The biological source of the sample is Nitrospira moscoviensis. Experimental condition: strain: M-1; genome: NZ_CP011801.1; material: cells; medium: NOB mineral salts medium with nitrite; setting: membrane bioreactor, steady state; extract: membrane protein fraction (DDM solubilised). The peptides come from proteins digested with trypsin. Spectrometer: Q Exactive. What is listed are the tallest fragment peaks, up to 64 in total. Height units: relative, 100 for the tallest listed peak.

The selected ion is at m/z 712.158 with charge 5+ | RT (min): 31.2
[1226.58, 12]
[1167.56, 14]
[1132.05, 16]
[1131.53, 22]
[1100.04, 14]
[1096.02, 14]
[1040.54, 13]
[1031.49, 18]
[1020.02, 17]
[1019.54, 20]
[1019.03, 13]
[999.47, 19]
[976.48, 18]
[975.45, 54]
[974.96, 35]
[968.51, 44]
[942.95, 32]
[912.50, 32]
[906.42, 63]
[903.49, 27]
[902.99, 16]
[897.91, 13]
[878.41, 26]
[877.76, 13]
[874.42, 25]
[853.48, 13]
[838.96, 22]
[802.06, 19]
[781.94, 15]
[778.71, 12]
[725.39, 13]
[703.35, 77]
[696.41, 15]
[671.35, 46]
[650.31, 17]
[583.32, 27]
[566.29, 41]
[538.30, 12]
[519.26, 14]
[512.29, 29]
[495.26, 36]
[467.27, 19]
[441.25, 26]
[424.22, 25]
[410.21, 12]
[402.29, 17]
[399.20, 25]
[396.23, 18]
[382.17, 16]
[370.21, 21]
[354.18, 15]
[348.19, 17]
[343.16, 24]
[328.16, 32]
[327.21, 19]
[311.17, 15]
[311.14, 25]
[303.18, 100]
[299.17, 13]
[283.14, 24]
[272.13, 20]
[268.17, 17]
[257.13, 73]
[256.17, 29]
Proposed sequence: AANAALALTEGGLAAAEIHGYADTRPVM(+15.99)ANTTDAGR 99%
Mods: oxidation on M28
Elemental formula: C149H242N46O53S
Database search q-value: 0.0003
Protein match: Putative Outer membrane protein, OmpA/MotB family (NITMOv2_0198, A0A0K2G6R5)
Protein's organism: Nitrospira moscoviensis
Stretches of unproven order: A1-N3, T9-E10, G20-A22, T24-T31, T32-D33, A34-R36
Explained peaks:
* 256.17 = AAL internal
* 257.13 = b3
* 272.13 = AAE internal
* 299.17 = GGLA internal
* 303.18 = y3
* 311.14 = b4-17
* 327.21 = AALA internal
* 328.16 = b4
* 343.16 = AAAE internal
* 370.21 = NAAL internal
* 382.17 = b5-17
* 399.20 = b5
* 495.26 = b6-17
* 512.29 = b6
* 519.26 = y5
* 566.29 = b7-17
* 583.32 = b7
* 650.31 = y18(3+)
* 671.35 = y13-64(2+)
* 696.41 = b8
* 703.35 = y13(2+)
* 802.06 = y23(3+)
* 874.42 = y17-64(2+)
* 877.76 = y26(3+)
* 897.91 = y17-17(2+)
* 906.42 = y17(2+)
* 942.95 = y18-64(2+)
* 974.96 = y18(2+)
* 975.45 = y18(2+) M+1
* 1019.03 = b22(2+)
* 1019.54 = b22(2+) M+1
* 1031.49 = y19(2+)
* 1040.54 = b12
* 1096.02 = y20(2+)
* 1131.53 = y21(2+)